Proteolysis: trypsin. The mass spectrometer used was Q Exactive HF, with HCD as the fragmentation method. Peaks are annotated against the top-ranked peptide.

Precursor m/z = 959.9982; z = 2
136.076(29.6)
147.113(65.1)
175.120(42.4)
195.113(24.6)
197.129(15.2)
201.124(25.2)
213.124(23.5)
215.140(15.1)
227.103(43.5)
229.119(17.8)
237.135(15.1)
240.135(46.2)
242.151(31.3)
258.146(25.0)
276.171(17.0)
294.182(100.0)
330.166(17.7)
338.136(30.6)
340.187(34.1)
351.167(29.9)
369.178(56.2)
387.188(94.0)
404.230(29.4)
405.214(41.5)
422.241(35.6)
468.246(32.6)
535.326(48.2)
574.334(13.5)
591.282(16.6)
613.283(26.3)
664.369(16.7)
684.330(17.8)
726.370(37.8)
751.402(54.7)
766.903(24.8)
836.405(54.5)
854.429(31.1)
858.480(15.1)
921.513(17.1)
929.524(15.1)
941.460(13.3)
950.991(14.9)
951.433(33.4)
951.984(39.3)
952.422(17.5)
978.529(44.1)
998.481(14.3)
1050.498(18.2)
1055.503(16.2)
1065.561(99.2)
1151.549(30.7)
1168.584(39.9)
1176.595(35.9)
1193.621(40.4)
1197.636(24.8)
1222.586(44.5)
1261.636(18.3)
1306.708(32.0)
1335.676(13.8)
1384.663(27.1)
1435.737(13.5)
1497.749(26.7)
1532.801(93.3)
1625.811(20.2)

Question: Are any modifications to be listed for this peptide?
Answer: The answer is no.

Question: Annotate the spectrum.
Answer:
y1 +K	147.113
y2 +F	294.182
y3 +Q	422.241
y4 +L	535.326
y5 +E	664.369
y6 +S	751.402
y8 +GI	921.513
y9 +G	978.529
y10 +S	1065.561
y11 +Q	1193.621
y12 +L	1306.708
y13 +E	1435.737
y14 +P	1532.801
y14(2+)	766.903
b2 +KE	258.146
b3 +E	387.188
b5 +PE	613.283
b6 +L	726.370
b7 +Q	854.429
b8 +S	941.460
b9 +G	998.481
b10 +G	1055.503
b11 +I	1168.584
b13 +SE	1384.663
b14 +L	1497.749
b15 +Q	1625.811
y2-H2O	276.171
y3-H2O	404.230
y3-NH3	405.214
y11-NH3	1176.595
b2-H2O	240.135
b3-H2O	369.178
precursor-H2O(2+)	950.991
internal IS	201.124
internal EP	227.103
internal LQ	242.151
internal ISE	330.166
internal PEL	340.187
internal PELQ	468.246

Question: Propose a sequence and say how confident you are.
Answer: KEEPELQSGGISELQFK (99%)